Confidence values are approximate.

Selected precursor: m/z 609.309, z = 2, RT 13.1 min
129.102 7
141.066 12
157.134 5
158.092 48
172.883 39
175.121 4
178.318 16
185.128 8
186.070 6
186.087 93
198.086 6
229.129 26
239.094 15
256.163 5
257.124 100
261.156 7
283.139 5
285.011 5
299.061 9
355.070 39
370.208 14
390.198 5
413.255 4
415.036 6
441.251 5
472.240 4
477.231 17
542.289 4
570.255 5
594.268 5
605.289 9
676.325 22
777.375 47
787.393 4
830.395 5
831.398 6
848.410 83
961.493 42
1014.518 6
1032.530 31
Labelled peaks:
ion	m/z
y2 +NK	261.16
y3 +E	390.20
y4 +S	477.23
y5 +Q	605.29
y6 +A	676.33
y7 +T	777.38
y8 +A	848.41
y9 +L	961.49
y10 +A	1032.53
b2 +NA	186.09
b3 +A	257.12
b4 +L	370.21
b5 +A	441.25
b6 +T	542.29
y1-H2O	129.10
y8-H2O	830.40
y10-H2O	1014.52
a2	158.09
a3	229.13
internal AL-CO	157.13
internal AL	185.13
internal AAL	256.16
Top candidate: NAALATAQSENK
Confidence: confident, 99%
Mods: none | Chemical formula: C49H84N16O20 | Calculated monoisotopic mass: 1216.6048 Da | Share of listed intensity explained: 75% | Backbone bonds with an ion: 9 of 11 | Neutral mass: 1216.603 Da | Order not shown by the fragments: N1-A2, N11-K12

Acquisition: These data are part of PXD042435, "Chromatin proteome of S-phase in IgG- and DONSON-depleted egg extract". The sample originates from Xenopus laevis. The sample: material: egg extract replicating chromatin; fraction: band 07. Cleavage enzyme: trypsin. Acquisition was done on Orbitrap Fusion Lumos.